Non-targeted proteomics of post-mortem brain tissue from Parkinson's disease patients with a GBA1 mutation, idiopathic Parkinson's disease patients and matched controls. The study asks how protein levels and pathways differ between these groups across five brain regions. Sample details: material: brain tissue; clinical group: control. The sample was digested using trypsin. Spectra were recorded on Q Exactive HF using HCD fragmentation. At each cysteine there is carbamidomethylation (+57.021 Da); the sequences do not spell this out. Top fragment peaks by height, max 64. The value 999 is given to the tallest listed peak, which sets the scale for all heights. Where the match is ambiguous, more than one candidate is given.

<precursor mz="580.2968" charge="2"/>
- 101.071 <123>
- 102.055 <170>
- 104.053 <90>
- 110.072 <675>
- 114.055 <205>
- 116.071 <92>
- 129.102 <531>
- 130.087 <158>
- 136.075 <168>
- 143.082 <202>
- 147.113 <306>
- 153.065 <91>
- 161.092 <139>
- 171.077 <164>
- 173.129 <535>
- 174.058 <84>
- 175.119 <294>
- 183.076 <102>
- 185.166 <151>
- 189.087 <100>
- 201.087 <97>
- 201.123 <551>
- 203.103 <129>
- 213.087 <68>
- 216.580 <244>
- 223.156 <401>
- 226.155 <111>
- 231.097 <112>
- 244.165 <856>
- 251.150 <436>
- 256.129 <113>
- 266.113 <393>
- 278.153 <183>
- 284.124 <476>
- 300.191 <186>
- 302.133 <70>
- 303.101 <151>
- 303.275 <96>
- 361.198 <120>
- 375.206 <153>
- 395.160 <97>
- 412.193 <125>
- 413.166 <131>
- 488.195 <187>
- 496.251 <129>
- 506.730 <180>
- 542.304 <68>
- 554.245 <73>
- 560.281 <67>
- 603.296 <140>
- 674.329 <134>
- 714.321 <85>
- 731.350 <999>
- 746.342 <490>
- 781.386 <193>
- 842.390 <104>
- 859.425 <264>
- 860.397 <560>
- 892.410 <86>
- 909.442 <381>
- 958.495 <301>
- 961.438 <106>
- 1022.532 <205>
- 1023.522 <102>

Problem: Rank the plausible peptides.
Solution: HLQAVDYASR (99%)

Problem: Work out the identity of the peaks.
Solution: immonium Q at 101.07; immonium H at 110.07; immonium Y at 136.08; y1 at 175.12; a2 at 223.16; b2 at 251.15; b3-H2O at 361.20; y4 at 496.25; y7 at 781.39; y8-NH3 at 892.41; y8 at 909.44; y9 at 1022.53

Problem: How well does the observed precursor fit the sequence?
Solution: Theory gives m/z 580.2964; the error is then +0.8 ppm.

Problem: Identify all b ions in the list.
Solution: b2.

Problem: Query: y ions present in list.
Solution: y1, y4, y7, y8 and y9.